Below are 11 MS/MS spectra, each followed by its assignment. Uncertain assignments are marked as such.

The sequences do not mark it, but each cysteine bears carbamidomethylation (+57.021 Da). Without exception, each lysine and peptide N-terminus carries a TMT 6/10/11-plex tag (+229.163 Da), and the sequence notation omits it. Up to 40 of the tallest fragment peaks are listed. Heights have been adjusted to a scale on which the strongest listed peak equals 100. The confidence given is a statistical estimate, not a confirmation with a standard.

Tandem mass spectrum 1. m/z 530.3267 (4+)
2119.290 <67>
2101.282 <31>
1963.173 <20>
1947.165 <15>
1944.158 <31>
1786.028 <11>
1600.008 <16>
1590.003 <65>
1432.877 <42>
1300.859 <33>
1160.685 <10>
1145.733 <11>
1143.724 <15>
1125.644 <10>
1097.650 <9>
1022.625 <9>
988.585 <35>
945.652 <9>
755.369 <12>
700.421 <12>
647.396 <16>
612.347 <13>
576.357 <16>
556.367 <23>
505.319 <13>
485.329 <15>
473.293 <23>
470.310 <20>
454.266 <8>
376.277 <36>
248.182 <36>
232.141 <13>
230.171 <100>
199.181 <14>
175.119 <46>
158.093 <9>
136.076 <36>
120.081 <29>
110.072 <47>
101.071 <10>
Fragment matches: none
ID: no peptide assigned

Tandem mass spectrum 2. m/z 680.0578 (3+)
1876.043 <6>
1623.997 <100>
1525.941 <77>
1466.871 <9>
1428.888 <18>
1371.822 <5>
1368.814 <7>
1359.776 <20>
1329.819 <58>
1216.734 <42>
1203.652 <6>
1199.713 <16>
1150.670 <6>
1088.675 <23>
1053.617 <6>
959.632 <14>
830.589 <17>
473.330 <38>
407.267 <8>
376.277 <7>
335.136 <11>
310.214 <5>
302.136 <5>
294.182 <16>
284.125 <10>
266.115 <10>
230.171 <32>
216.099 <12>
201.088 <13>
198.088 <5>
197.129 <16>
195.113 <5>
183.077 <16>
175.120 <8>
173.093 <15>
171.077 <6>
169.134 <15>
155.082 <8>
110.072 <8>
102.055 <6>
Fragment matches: none
ID: not identified

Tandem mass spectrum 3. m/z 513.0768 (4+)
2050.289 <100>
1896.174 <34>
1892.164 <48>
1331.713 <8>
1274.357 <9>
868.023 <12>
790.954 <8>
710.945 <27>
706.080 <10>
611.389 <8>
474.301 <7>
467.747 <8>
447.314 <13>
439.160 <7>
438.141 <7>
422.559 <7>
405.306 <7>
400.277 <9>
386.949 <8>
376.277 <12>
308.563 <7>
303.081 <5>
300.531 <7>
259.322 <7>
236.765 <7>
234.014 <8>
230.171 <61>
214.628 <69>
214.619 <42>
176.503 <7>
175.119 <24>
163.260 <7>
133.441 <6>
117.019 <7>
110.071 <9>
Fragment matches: none
ID: unidentified

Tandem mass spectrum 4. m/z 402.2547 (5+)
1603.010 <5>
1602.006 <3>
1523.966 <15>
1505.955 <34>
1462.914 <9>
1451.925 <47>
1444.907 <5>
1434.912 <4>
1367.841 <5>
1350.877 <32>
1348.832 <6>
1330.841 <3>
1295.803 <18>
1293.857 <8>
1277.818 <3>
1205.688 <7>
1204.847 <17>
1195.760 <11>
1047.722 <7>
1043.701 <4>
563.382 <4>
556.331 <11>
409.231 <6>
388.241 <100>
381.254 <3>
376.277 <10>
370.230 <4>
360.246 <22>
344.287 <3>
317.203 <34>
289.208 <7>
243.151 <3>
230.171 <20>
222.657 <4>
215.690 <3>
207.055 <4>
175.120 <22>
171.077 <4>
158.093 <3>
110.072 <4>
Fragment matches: none
ID: none found

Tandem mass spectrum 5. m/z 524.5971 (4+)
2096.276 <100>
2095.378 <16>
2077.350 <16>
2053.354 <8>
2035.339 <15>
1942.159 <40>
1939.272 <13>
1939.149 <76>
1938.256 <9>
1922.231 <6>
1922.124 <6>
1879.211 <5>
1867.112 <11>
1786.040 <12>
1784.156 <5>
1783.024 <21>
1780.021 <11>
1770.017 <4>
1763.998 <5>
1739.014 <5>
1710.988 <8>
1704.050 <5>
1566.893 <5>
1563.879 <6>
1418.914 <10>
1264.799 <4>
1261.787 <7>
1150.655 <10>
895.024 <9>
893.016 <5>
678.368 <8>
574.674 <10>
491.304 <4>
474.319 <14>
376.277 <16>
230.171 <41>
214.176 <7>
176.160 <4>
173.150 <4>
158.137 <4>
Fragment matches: 230.171 intact tag, 2095.378 precursor
ID: ELTLLGKPKRPR (60%)

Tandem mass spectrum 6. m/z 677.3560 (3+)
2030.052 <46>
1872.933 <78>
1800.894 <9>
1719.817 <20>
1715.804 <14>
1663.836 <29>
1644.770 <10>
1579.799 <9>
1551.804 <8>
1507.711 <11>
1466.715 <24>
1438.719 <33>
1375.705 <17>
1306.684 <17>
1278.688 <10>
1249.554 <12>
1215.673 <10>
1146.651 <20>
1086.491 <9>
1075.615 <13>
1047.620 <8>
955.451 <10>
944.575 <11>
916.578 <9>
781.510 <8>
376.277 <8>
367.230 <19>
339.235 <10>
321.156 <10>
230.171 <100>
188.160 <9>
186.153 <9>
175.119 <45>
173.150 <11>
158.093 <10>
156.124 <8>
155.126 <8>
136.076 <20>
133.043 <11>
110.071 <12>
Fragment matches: 110.071 imm H, 133.043 imm C(cam), 136.076 imm Y, 158.093 y1-NH3, 175.119 y1, 230.171 intact tag, 321.156 y2-NH3, 339.235 a1, 367.230 b1, 781.510 b3, 916.578 a4, 944.575 b4, 955.451 y7, 1047.620 a5, 1075.615 b5, 1086.491 y8, 1146.651 b6, 1249.554 y9, 1278.688 a7, 1306.684 b7, 1438.719 a8, 1466.715 b8, 1551.804 a9, 1579.799 b9, 1663.836 y11, 2030.052 precursor
ID: HGKYMACCLLYR (99%)
Matched intensity: 70%
Order not fixed by the main ion series: G2-K3, L10-Y11

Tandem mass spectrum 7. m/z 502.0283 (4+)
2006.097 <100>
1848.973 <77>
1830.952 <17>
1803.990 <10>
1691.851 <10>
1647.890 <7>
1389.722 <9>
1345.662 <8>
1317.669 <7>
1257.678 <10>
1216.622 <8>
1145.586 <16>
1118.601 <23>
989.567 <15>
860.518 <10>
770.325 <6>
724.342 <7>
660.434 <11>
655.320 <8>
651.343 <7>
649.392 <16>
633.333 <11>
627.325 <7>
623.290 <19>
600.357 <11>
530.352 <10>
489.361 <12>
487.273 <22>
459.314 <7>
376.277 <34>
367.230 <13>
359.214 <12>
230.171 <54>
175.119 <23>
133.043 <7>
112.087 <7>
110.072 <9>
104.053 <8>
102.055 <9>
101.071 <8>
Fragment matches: 101.071 imm Q, 102.055 imm E, 104.053 imm M, 112.087 imm R-NH3, 175.119 y1, 230.171 intact tag, 359.214 b1, 487.273 b2, 600.357 b3, 660.434 y3, 860.518 y5, 989.567 y6, 1118.601 y7, 1145.586 b7, 1216.622 b8, 1257.678 y8-NH3, 1317.669 a9, 1345.662 b9
ID: EQLMREEAEQKR (99%)
Matched intensity: 39%
Order not fixed by the main ion series: M4-R5, Q10-K11

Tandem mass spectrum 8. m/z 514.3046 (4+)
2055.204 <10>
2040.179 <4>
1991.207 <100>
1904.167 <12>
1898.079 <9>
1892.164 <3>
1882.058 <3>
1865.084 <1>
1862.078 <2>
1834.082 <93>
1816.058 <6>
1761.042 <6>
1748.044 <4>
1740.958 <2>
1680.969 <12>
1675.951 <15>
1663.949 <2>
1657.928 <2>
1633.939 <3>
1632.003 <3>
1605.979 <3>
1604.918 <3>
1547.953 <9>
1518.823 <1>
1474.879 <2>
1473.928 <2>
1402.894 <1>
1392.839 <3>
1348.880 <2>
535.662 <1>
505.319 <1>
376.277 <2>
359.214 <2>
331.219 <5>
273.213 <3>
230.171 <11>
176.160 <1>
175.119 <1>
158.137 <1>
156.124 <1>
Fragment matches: 230.171 intact tag, 331.219 a1, 359.214 b1, 376.277 y1, 505.319 y2, 1348.880 y5, 1632.003 y8-CH4SO
ID: EM(+15.99)AEKEKEK (90%)
Matched intensity: 8%
Order not fixed by the main ion series: M2-E4, K5-K7

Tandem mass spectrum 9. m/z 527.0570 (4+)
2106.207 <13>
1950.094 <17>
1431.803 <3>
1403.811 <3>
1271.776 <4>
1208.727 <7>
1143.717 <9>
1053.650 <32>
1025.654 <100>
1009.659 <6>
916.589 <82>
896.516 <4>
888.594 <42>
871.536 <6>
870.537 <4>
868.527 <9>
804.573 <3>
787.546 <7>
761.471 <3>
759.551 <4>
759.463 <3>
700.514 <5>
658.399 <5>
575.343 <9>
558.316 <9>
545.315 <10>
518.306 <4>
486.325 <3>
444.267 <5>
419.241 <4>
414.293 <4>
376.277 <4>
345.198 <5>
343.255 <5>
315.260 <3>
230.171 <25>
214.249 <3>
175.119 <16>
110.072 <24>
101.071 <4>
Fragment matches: 101.071 imm Q, 175.119 y1, 230.171 intact tag, 345.198 b1, 444.267 b2, 545.315 b3, 558.316 y4-NH3, 575.343 y4, 658.399 b4, 1143.717 b6, 1271.776 b7, 1403.811 a8, 1431.803 b8
ID: DVTLQKQCVPFRR (90%)
Matched intensity: 21%
Order not fixed by the main ion series: Q5-K6, P10-R12

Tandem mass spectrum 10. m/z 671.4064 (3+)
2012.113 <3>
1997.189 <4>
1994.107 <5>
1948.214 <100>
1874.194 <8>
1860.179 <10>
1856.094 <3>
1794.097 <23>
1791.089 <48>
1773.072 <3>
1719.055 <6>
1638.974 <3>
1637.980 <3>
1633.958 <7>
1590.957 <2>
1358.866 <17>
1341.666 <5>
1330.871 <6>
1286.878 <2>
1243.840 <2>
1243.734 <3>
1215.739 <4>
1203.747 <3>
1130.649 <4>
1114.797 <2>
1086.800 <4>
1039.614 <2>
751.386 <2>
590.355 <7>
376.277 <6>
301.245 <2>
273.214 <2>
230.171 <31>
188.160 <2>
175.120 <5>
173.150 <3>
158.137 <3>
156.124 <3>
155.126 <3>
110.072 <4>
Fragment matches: 230.171 intact tag, 273.214 a1, 376.277 y1, 590.355 y3-CH4SO, 1086.800 a4, 1114.797 b4, 1243.840 b5, 1330.871 a6, 1358.866 b6
ID: AKKVEDMM(+15.99)K (45%) or AKKVEDM(+15.99)MK (40%)
The fragments leave the site open.

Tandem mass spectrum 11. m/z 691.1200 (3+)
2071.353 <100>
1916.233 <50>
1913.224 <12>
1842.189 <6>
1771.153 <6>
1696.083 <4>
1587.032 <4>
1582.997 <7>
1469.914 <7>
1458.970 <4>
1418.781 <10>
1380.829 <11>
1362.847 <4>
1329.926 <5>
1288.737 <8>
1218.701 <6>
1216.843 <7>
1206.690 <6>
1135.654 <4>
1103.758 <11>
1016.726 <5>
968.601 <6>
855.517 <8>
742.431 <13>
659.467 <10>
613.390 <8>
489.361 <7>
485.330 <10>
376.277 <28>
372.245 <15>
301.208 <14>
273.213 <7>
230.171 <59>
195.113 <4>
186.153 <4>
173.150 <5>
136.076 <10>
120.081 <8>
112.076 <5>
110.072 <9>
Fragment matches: 230.171 intact tag, 273.213 a1, 301.208 b1, 372.245 b2, 376.277 y1, 485.330 b3, 489.361 y2, 613.390 b4, 659.467 y4, 742.431 b5, 855.517 b6, 968.601 b7, 1016.726 y5, 1103.758 y6, 1216.843 y7, 1329.926 y8, 1458.970 y9, 1469.914 b10, 1582.997 b11, 1587.032 y10, 1696.083 b12, 1771.153 y12, 2071.353 precursor
ID: AALQELLSKGLIK (99%)
Matched intensity: 68%
Order not fixed by the main ion series: none

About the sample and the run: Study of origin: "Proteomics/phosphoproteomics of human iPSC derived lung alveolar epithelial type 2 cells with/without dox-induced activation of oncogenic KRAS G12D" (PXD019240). Species: Homo sapiens. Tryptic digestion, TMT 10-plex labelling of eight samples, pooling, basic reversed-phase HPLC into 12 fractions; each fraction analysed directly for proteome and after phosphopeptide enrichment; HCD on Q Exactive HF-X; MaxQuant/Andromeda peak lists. Digestion: trypsin. Acquisition was done on Q Exactive HF-X. Processing: isotope clusters collapsed and converted to charge 1; other peaks left as measured.